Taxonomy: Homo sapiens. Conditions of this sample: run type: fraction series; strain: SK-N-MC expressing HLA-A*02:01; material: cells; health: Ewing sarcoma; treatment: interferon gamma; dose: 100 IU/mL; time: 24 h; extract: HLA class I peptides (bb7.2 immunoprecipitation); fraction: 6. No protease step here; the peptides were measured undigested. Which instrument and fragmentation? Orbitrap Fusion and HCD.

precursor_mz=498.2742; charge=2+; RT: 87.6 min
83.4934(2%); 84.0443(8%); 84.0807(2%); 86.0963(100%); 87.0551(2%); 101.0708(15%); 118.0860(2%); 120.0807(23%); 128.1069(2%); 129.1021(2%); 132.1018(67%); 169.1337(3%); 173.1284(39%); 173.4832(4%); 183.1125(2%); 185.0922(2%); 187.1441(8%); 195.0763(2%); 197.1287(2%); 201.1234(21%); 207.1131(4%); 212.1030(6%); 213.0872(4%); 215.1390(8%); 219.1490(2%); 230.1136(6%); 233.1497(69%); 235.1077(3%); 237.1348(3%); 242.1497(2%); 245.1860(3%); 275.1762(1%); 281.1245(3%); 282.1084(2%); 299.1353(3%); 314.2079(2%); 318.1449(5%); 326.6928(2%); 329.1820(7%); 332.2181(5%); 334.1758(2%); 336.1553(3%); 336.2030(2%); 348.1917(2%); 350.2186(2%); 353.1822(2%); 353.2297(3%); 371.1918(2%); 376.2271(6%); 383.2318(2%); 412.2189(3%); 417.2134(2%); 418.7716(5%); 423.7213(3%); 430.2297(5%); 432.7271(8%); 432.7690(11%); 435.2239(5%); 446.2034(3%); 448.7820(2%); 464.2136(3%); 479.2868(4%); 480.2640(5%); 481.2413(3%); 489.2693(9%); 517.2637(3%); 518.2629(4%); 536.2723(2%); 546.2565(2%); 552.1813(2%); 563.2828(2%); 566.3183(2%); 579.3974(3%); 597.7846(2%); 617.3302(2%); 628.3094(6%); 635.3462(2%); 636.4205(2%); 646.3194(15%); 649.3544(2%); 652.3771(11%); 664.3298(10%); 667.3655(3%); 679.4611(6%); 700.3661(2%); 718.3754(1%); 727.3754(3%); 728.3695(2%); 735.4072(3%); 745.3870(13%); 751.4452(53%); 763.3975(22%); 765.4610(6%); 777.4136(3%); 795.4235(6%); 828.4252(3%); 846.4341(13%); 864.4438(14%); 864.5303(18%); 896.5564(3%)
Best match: SLQTSFVTL (firm, 99%)
Modified residues: none; Elemental formula: C45H74N10O15; Theoretical neutral mass: 994.5335 Da; Error: +0.3 ppm; Intensity explained: 68%; Organism: Homo sapiens; Neutral mass: 994.534 Da
Fragment ions: 132.1018 = y1, 233.1497 = y2, 332.2181 = y3, 479.2868 = y4, 566.3183 = y5, 667.3655 = y6, 795.4235 = y7, 201.1234 = b2, 329.1820 = b3, 430.2297 = b4, 517.2637 = b5, 664.3298 = b6, 763.3975 = b7, 864.4438 = b8, 215.1390 = y2-18, 314.2079 = y3-18, 649.3544 = y6-18, 777.4136 = y7-18, 183.1125 = b2-18, 412.2189 = b4-18, 646.3194 = b6-18, 745.3870 = b7-18, 846.4341 = b8-18, 173.1284 = a2, 735.4072 = a7, 489.2693 = parent-18^2, 207.1131 = internal-SF-28, 212.1030 = internal-QT-18, 230.1136 = internal-QT, 235.1077 = internal-SF, 242.1497 = internal-LQ, 318.1449 = internal-TSF-18, 334.1758 = internal-SFV, 336.1553 = internal-TSF, 348.1917 = internal-FVT, 435.2239 = internal-TSFV, 464.2136 = internal-QTSF, 84.0443 = Imm-Q-17, 86.0963 = Imm-L/I, 101.0708 = Imm-Q, 120.0807 = Imm-F